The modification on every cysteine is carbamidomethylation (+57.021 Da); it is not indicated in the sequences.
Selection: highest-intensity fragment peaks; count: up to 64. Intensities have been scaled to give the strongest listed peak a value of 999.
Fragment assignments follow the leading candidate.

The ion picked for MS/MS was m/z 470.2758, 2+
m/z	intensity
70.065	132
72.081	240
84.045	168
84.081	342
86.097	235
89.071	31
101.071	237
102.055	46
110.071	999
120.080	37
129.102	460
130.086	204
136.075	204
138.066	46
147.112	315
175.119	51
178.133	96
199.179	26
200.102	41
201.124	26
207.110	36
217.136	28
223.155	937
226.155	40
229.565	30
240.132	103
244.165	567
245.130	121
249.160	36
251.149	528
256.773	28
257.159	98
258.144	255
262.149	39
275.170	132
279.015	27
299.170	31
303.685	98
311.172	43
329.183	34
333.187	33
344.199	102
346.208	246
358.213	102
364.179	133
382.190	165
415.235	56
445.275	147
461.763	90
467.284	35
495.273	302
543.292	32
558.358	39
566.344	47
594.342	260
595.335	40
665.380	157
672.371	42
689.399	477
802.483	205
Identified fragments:
ion	m/z
y1+ +K	147.112
y2+ +Q	275.170
y3+ +A	346.208
y4+ +V	445.275
y5+ +L	558.358
y6+ +M	689.399
y7+ +I	802.483
b2+ +HI	251.149
b3+ +M	382.190
b4+ +L	495.273
b5+ +V	594.342
b6+ +A	665.380
y1-H2O+	129.102
y1-NH3+	130.086
y2-H2O+	257.159
y2-NH3+	258.144
y3-NH3+	329.183
y6-NH3+	672.371
b3-H2O+	364.179
a2+	223.155
a5+	566.344
p-NH3++	461.763
internal-AQ	200.102
internal-IM-CO	217.136
internal-IM	245.130
internal-VAQ	299.170
internal-MLV	344.199
internal-IML	358.213
internal-MLVA	415.235
immonium V	72.081
immonium Q-NH3	84.045
immonium K-NH3	84.081
immonium L/I	86.097
immonium Q	101.071
immonium H	110.071
Candidate peptides: {"HIMLVAQK": 0.99}
Modified residues: none
Molecular formula: C42H74N12O10S
Precursor error: -0.1 ppm
Precursor neutral mass: 938.537 Da
Residues the ladder does not order: none

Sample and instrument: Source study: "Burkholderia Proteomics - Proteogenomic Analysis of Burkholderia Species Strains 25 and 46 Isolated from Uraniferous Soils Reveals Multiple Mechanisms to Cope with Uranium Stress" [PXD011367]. Organism of origin: Burkholderia sp. H5.7(2011). Experimental condition: strain: SRS-46; genome: SAMN08567954; material: cells; treatment: untreated (no uranium); dose: 0 µM uranium; time: 1 day; medium: 4 M medium with 0.04% yeast extract. For digestion, trypsin was used. Tandem mass spectra were obtained on Q Exactive.